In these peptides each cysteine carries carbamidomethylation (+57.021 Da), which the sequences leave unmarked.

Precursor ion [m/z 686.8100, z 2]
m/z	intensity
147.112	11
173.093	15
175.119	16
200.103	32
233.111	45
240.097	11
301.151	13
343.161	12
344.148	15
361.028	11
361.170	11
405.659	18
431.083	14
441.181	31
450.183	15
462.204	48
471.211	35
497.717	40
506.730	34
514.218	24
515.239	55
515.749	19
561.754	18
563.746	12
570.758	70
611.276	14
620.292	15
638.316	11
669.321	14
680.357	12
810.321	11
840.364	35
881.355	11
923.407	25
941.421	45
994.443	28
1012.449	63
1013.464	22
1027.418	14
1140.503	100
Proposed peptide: LPCHSSSATAQVD (fairly high, 85%)
Mass error: -2.5 ppm
Explained intensity: 72%
Backbone bonds with an ion: 5 of 12
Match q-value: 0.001
Precursor neutral mass: 1371.605 Da
Peptide ends: one end was not made by the enzyme
Order not shown by the fragments: L1-A8
Matched peaks: [(1140.503, "b11"), (570.758, "b11++"), (1012.449, "b10"), (515.239, "y5-H2O"), (462.204, "b9-H2O++"), (233.111, "y2"), (941.421, "b9"), (497.717, "b10-H2O++"), (471.211, "b9++"), (840.364, "b8"), (506.730, "b10++"), (200.103, "int(AQ)"), (994.443, "b10-H2O"), (923.407, "b9-H2O"), (561.754, "b11-H2O++"), (173.093, "int(AT)"), (344.148, "y3-NH3"), (620.292, "b12++"), (301.151, "int(TAQ)"), (343.161, "y3-H2O"), (361.170, "y3")]

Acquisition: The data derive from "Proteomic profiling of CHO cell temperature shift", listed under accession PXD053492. Species of origin: Cricetulus griseus. Recorded for this sample: strain: CHO-K1 (monoclonal antibody producing); material: cells; medium: SFM-II; treatment: temperature shift to 31 °C. Peptides were generated by digestion with trypsin. Run on Orbitrap Eclipse, fragmented with HCD.